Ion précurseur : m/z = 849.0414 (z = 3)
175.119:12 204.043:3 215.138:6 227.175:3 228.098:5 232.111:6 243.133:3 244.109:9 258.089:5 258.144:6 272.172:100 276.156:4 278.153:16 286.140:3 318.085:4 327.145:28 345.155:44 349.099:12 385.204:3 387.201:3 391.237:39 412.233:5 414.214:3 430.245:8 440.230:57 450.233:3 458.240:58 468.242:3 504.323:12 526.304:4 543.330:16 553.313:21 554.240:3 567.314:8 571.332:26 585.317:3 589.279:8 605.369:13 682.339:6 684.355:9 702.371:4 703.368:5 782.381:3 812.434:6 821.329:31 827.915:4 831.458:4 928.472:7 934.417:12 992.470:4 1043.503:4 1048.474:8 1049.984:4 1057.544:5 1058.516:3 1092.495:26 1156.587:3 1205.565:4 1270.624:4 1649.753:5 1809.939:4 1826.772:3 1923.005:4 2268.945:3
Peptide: GMC(+57.02)VDNNYC(+57.02)LLLPNGHYHDPR
Assignment confidence: 90%
PTMs: carbamidomethylation on C3 and carbamidomethylation on C9
Molecular formula: C108H161N33O33S3
Calculated monoisotopic mass: 2544.1097 Da
Mass error: -2.9 ppm
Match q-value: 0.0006
Residues whose order the peaks leave open: G1-C3, V4-L12, P13-H18
What each peak is:
- y1, 175.119
- y2, 272.172
- y3, 387.201
- y9, 1092.495
- b3, 349.099

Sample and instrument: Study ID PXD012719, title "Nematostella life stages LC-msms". Source organism: Nematostella vectensis. Peptides were generated by digestion with trypsin. The measurements were made on Q Exactive. Multiply charged fragments may be listed at their singly charged m/z, since the data were charge-deconvoluted.